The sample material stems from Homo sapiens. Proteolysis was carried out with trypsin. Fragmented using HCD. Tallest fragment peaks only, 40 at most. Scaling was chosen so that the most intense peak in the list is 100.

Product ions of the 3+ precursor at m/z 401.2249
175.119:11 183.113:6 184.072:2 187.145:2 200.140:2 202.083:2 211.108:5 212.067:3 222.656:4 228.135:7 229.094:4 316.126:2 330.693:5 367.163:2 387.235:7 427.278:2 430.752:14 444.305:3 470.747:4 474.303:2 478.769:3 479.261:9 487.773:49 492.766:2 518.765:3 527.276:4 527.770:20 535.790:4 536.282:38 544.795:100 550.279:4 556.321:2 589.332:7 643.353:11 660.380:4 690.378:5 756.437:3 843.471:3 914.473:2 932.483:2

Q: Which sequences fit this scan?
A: INNSLSELRR (99%)

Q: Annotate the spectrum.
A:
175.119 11 y1+
183.113 6 ?
184.072 2 internal NS-H2O
187.145 2 ?
200.140 2 a2+
202.083 2 internal NS
211.108 5 b2-NH3+
212.067 3 ?
222.656 4 y3++
228.135 7 b2+
229.094 4 internal NN
316.126 2 internal NNS
330.693 5 y5++
367.163 2 ?
387.235 7 y6++
427.278 2 y3-NH3+
430.752 14 y7++
444.305 3 y3+
470.747 4 ?
474.303 2 ?
478.769 3 y8-H2O++
479.261 9 y8-NH3++
487.773 49 y8++
492.766 2 ?
518.765 3 ?
527.276 4 ?
527.770 20 ?
535.790 4 y9-H2O++
536.282 38 y9-NH3++
544.795 100 y9++
550.279 4 ?
556.321 2 y4-NH3+
589.332 7 ?
643.353 11 y5-NH3+
660.380 4 y5+
690.378 5 ?
756.437 3 y6-NH3+
843.471 3 y7-NH3+
914.473 2 ?
932.483 2 ?